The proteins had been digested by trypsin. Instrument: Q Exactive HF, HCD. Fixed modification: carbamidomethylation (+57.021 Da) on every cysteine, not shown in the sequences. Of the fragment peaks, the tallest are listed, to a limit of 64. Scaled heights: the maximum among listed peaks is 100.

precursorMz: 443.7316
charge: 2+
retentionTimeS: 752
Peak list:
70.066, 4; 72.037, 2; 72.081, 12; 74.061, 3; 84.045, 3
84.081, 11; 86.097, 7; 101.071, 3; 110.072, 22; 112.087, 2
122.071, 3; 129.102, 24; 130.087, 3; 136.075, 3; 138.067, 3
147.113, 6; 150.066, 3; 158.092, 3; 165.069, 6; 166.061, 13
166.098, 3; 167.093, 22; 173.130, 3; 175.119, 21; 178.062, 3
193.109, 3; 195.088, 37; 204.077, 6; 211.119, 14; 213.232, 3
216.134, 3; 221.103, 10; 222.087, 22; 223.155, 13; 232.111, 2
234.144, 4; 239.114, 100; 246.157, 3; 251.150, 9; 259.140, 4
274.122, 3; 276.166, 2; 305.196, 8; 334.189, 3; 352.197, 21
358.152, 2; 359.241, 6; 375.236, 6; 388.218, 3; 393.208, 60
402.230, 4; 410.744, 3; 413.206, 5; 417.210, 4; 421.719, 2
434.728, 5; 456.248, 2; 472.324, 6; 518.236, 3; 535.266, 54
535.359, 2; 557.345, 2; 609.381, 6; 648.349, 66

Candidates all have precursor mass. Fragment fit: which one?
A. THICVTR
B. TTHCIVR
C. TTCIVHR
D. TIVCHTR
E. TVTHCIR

Option A.

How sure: very high, 99%
Assigned peaks:
72.081: immonium V
74.061: a1+
86.097: immonium L/I
110.072: immonium H
112.087: immonium R-NH3
158.092: y1-NH3+
175.119: y1+
211.119: a2+
221.103: b2-H2O+
223.155: int(HI-CO)
239.114: b2+
251.150: int(HI)
259.140: y2-NH3+
274.122: int(IC)
276.166: y2+
334.189: b3-H2O+
352.197: b3+
375.236: y3+
393.208: y6++
434.728: p-H2O++
518.236: y4-NH3+
535.266: y4+
648.349: y5+